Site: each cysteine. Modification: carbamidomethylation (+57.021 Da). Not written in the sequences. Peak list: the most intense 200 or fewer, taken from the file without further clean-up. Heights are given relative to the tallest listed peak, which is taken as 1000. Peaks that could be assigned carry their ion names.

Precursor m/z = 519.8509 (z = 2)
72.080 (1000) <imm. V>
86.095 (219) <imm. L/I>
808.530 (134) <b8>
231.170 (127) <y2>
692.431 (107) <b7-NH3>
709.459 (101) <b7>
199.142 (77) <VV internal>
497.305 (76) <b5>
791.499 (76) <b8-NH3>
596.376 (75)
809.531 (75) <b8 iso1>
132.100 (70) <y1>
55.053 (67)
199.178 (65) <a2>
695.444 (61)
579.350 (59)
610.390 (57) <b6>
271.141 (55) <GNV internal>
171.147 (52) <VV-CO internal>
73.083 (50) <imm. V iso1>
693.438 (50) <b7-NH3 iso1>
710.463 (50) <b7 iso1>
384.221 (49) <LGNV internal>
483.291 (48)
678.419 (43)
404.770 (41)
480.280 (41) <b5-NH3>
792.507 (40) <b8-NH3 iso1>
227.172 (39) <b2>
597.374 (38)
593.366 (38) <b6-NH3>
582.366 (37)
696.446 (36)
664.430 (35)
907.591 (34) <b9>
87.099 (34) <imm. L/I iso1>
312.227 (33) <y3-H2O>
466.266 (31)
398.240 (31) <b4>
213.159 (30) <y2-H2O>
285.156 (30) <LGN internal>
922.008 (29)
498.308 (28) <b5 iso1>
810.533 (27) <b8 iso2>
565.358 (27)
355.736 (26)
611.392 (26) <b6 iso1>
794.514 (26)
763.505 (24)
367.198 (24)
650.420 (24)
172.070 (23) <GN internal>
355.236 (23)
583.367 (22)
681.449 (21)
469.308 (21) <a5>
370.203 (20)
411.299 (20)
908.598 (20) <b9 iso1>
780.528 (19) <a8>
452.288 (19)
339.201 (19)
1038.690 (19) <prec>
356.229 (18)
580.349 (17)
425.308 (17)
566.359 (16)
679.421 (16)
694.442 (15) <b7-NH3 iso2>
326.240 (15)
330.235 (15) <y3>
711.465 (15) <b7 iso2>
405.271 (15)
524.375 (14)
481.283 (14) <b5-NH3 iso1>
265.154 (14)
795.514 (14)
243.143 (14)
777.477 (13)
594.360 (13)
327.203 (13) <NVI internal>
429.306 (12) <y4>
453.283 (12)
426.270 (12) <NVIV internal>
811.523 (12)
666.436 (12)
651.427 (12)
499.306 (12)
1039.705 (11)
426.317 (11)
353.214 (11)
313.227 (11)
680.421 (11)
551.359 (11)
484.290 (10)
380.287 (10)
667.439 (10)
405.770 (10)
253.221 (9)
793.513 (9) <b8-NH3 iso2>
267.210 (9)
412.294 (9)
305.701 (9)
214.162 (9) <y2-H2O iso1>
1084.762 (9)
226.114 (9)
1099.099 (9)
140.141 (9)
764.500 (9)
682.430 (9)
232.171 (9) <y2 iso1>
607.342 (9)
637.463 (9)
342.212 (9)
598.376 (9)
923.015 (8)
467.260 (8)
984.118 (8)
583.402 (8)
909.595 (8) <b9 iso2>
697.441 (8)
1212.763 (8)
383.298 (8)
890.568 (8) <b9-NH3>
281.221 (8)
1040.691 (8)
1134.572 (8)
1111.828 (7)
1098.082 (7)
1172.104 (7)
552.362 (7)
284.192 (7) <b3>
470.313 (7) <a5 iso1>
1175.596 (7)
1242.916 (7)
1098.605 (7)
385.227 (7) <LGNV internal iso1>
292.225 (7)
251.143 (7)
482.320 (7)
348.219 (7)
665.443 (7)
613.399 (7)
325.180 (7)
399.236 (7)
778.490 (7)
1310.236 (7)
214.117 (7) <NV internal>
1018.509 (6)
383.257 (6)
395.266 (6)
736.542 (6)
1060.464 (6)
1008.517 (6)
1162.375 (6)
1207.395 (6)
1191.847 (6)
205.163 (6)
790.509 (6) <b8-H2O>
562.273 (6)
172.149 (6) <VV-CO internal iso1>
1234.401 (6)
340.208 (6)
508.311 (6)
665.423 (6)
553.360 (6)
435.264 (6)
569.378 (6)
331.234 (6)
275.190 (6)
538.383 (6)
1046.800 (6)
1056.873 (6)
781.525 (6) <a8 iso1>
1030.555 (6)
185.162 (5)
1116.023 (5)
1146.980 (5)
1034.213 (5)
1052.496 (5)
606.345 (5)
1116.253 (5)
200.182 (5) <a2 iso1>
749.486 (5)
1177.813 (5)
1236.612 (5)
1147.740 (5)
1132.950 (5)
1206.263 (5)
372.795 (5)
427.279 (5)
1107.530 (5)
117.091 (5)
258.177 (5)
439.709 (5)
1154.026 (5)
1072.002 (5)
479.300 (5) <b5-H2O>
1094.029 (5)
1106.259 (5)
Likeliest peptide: LLGNVIVVVL (confidence 0.80) / LLGNVLVVVL (confidence 0.15)
Mass alone cannot separate the I and L versions.

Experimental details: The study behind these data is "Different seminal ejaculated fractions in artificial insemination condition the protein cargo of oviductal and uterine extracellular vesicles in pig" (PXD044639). The sample under study is from Sus scrofa domesticus. Sows were inseminated with one of three cumulative boar ejaculate fractions (F1 sperm-rich fraction; F2 F1 plus intermediate fraction; F3 F2 plus post-sperm-rich fraction) or left non-inseminated as controls, with five sows per group. Six days later, extracellular vesicles were isolated from oviductal and uterine flushings and their protein cargo was profiled. These runs appear to be oviductal samples, with the four groups coded A–D. Sample details: strain: Large White x Landrace crossbred sows; time: day 6 after onset of estrus or insemination; method: Agilent 6550 Q-TOF, reversed-phase C18, positive ESI, auto MS/MS. Cleaved with trypsin. Fragmentation used: CID.